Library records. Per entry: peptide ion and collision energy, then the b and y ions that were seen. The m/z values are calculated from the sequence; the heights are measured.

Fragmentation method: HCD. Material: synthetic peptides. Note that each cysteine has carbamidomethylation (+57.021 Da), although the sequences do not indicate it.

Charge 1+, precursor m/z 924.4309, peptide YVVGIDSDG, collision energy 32
191.066	17	y2
263.139	100	b2
278.098	9	y3
362.207	13	b3
393.125	16	y4
419.229	48	b4
532.313	7	b5
563.231	7	y6
647.340	5	b6
662.299	24	y7

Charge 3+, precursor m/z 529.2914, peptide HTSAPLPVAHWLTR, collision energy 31
175.119	9	y1
239.114	37	b2
247.622	11	b5++
276.167	4	y2
304.164	1	b6++
352.690	23	b7++
356.698	32	y5++
389.251	16	y3
392.217	14	y6++
397.183	42	b4
402.224	2	b8++
437.743	2	b9++
441.751	2	y7++
490.277	100	y8++
494.236	2	b5
506.272	6	b10++
546.819	2	y9++
575.330	47	y4
595.346	31	y10++
599.312	2	b11++
607.320	60	b6
630.864	7	y11++
655.854	1	b12++
674.380	14	y12++
712.389	47	y5
724.904	14	y13++
783.426	57	y6
803.441	6	b8
874.478	13	b9
882.494	21	y7
979.547	76	y8
1092.631	7	y9
1189.684	7	y10

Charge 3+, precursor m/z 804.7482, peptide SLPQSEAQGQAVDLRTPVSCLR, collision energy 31
175.119	6	y1
201.123	7	b2
551.313	62	y9++
608.827	6	y10++
658.361	3	y11++
693.880	7	y12++
731.387	4	y6
757.909	4	y13++
786.420	37	y14++
832.435	3	y7
841.429	3	b16++
850.449	24	y15++
885.968	40	y16++
950.489	22	y17++
994.005	100	y18++
1058.034	16	y19++
1101.620	6	y9
1106.561	32	y20++

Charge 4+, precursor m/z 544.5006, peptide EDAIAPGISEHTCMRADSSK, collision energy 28
147.113	5	y1
245.077	5	b2
316.114	4	b3
321.177	3	y3
526.905	6	y14+++
528.234	3	y9++
559.256	100	y15+++
582.935	42	y16+++
596.763	3	y10++
661.285	1	y11++
704.801	16	y12++
761.343	3	y13++
789.854	16	y14++
838.380	13	y15++
873.898	4	y16++